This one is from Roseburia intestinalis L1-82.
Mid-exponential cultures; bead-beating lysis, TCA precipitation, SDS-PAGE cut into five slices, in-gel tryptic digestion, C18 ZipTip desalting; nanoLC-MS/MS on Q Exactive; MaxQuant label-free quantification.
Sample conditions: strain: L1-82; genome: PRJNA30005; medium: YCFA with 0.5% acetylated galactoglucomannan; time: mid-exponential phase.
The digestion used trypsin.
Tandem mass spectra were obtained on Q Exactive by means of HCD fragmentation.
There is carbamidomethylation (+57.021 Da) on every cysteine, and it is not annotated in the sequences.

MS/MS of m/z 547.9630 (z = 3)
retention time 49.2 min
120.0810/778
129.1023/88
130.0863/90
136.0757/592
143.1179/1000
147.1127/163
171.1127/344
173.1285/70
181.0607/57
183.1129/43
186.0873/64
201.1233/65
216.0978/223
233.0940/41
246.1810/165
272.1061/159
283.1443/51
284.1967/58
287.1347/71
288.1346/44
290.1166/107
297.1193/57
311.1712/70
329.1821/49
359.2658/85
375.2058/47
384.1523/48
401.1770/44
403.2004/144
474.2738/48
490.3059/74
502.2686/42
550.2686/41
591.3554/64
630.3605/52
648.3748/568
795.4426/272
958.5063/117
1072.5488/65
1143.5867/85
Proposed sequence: GILSQANYFGTMLVK - firm
Modified residues: none
Precursor error: +4.6 ppm
Bonds covered: 12 of 14
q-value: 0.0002
Protein: Phosphate acetyltransferase (pta, C7GFE6)
Taxon: Roseburia intestinalis
Order not fixed by the main ion series: G1-I2, S4-Q5
Assigned peaks: {"147.1127": "y1", "246.1810": "y2", "359.2658": "y3", "490.3059": "y4", "591.3554": "y5", "648.3748": "y6", "795.4426": "y7", "958.5063": "y8", "1072.5488": "y9", "1143.5867": "y10", "171.1127": "b2", "284.1967": "b3", "129.1023": "y1-H2O", "130.0863": "y1-NH3", "630.3605": "y6-H2O", "143.1179": "a2", "173.1285": "internal LS-CO", "183.1129": "internal LS-H2O", "186.0873": "internal AN", "201.1233": "internal LS", "216.0978": "internal SQ", "233.0940": "internal TM", "272.1061": "internal GTM-H2O", "287.1347": "internal SQA", "290.1166": "internal GTM", "311.1712": "internal LSQ-H2O", "329.1821": "internal LSQ", "401.1770": "internal SQAN", "403.2004": "internal GTML", "120.0810": "F immonium", "136.0757": "Y immonium"}